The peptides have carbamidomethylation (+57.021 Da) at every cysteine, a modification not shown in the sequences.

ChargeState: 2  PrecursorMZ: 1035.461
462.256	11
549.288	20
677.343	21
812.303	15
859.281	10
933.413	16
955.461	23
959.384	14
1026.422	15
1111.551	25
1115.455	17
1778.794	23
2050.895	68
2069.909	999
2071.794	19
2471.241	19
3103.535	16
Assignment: FGSSGSDSSFRMFQSSVEK, 90%
Elemental formula: C88H132N24O32S; Bond coverage: 8 of 18; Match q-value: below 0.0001; Residues whose order the peaks leave open: F1-G2, S4-S9, M12-F13, S16-K19
Marked peaks: 2069.909 is parent; 1111.551 is y9; 1778.794 is y16; 955.461 is y8; 677.343 is y6; 549.288 is y5; 1115.455 is b11; 933.413 is y17++; 812.303 is b9; 959.384 is b10; 462.256 is y4

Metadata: Protease for the digest: trypsin. Recorded on timsTOF Pro.